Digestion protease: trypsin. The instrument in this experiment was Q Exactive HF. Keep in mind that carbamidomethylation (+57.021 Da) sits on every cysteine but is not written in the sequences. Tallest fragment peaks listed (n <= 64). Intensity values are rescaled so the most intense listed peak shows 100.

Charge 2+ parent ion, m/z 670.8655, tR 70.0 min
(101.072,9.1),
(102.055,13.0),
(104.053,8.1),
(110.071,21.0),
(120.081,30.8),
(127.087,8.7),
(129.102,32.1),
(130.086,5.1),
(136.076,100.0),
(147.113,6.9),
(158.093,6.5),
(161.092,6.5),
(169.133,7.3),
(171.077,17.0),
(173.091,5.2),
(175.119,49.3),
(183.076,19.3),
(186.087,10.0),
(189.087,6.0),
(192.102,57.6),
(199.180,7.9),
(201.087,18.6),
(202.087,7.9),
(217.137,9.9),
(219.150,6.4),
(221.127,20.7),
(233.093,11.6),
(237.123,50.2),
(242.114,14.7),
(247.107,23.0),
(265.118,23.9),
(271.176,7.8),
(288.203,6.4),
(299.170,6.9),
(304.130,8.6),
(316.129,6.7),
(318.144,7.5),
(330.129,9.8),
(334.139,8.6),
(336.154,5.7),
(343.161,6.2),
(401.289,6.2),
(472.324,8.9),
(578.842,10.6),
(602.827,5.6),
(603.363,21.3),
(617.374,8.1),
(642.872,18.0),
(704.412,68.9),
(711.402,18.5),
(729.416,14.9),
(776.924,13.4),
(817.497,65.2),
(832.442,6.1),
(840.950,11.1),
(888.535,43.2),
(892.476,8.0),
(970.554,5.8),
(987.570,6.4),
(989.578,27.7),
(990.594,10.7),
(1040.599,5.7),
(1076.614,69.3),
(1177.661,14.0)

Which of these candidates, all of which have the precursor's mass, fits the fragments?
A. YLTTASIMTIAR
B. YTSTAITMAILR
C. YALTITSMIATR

The answer is B, YTSTAITMAILR.

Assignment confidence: 99%
Ion assignments:
- 136.076: imm(Y)
- 1076.614: y10
- 704.412: y6
- 817.497: y7
- 237.123: a2
- 175.119: y1
- 888.535: y8
- 989.578: y9
- 265.118: b2
- 247.107: b2-H2O
- 603.363: y5
- 171.077: TS-H2O internal
- 1177.661: y11
- 233.093: TM internal
- 472.324: y4
- 334.139: b3-H2O
- 304.130: TMA internal
- 104.053: imm(M)
- 271.176: y2-NH3
- 161.092: TS-CO internal
- 158.093: y1-NH3
- 288.203: y2
- 401.289: y3
- 189.087: TS internal
- 173.091: TA internal